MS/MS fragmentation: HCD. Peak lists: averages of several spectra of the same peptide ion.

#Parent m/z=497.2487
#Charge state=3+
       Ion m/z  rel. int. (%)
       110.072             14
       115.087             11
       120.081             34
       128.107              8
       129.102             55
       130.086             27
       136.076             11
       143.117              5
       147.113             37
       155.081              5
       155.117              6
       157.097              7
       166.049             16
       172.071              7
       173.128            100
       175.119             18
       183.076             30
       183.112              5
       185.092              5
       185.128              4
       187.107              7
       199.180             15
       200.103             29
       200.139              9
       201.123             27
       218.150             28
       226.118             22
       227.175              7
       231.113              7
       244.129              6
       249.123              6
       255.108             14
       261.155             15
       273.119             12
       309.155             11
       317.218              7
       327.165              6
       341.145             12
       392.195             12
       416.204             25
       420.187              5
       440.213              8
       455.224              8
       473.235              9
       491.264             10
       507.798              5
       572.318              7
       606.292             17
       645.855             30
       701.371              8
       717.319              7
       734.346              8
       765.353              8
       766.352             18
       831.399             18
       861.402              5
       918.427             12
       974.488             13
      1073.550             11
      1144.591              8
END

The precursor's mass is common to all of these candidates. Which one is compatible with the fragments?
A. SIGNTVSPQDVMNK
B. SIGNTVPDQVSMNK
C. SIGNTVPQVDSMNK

A, which is SIGNTVSPQDVMNK.

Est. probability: 99%
Peak identities: y1-H2O = 129.102, y1-NH3 = 130.086, y1 = 147.113, a2 = 173.128, b2-H2O = 183.112, b2 = 201.123, y2-NH3 = 244.129, internal GNT-H2O = 255.108, y2 = 261.155, internal GNT = 273.119, internal PQD = 341.145, y3 = 392.195, y7²⁺ = 416.204, internal PQDV = 440.213, b5-H2O = 455.224, b5 = 473.235, y4 = 491.264, y5 = 606.292, y6-NH3 = 717.319, y6 = 734.346, y7 = 831.399, y8 = 918.427